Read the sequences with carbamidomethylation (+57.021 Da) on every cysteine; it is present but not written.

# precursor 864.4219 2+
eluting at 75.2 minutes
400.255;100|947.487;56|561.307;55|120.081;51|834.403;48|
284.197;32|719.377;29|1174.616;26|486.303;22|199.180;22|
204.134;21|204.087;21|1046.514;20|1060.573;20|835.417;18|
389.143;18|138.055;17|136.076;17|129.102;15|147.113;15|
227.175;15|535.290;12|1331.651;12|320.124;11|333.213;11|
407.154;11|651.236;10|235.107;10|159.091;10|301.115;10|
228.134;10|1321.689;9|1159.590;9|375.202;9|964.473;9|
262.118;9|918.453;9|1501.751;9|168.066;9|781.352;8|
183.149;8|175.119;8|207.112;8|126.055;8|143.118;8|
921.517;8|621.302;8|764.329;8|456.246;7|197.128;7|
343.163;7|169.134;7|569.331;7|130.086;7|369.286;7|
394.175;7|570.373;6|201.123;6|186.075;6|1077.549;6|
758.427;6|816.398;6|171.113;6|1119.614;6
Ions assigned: y1 +K (147.11) | y3 +SV (333.21) | y5 +PM (561.31) | y7 +GT (719.38) | y8 +D (834.40) | y9 +L (947.49) | y10 +L (1060.57) | y11 +N (1174.62) | y12 +F (1321.69) | b3 +GDF (320.12) | b4 +S (407.15) | b7 +FNL (781.35) | y1-H2O (129.10) | y1-NH3 (130.09) | y8-H2O (816.40) | b4-H2O (389.14) | b6-NH3 (651.24) | b7-NH3 (764.33) | LL-CO internal (199.18) | FS-CO internal (207.11) | LL internal (227.18) | NL internal (228.13) | FS internal (235.11) | FN internal (262.12) | FNL internal (375.20) | NLLD internal (456.25) | imm. F (120.08)
Peptide: GDFSFNLLDGTPMSVK
Estimated confidence: 99%
Other contenders: nothing close
Modifications: none
Elemental formula: C77H118N18O25S
Calculated monoisotopic mass: 1726.8236 Da
Intensity explained: 51%
From protein: Uncharacterized protein (PSYICH_LOCUS6101, A0A9P0CME9)
Organism: Psylliodes chrysocephalus

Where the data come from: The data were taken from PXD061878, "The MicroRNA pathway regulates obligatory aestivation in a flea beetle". The sample material stems from Psylliodes chrysocephalus. Experimental condition: material: whole body, adult females (pool of 4). Digestion protease: trypsin. Instrument and fragmentation method: Q Exactive, HCD.